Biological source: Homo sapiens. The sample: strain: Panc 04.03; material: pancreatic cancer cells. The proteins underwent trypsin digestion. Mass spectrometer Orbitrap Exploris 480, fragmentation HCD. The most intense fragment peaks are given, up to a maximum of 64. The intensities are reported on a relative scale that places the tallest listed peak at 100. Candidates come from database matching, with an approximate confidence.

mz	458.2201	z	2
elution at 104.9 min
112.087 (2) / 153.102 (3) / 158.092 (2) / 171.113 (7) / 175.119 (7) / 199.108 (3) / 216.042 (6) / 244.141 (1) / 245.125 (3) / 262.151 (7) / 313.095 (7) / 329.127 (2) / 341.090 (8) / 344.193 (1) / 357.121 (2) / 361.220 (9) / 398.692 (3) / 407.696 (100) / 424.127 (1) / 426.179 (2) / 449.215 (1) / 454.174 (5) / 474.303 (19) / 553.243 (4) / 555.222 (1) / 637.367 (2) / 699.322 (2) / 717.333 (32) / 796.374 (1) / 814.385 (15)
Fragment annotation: 175.119 = y1 +R, 262.151 = y2 +S, 158.092 = y1-NH3, 244.141 = y2-H2O, 245.125 = y2-NH3, 449.215 = precursor-H2O^2, 112.087 = R-NH3 immonium, 216.042 = Y(ph) immonium
Candidate peptides:
1. [Acetyl]-AAIY[Phospho]LSR (confidence 0.90)
Modified residues: acetylation on the N-terminus and phosphorylation on Y4; Elemental formula: C38H63N10O14P; Monoisotopic mass: 914.4263 Da; Backbone bonds with an ion: 2 of 6; From protein: Zinc finger protein 561 (ZNF561, Q8N587); Species: Homo sapiens; Precursor neutral mass: 914.426 Da; Order not shown by the fragments: A1-L5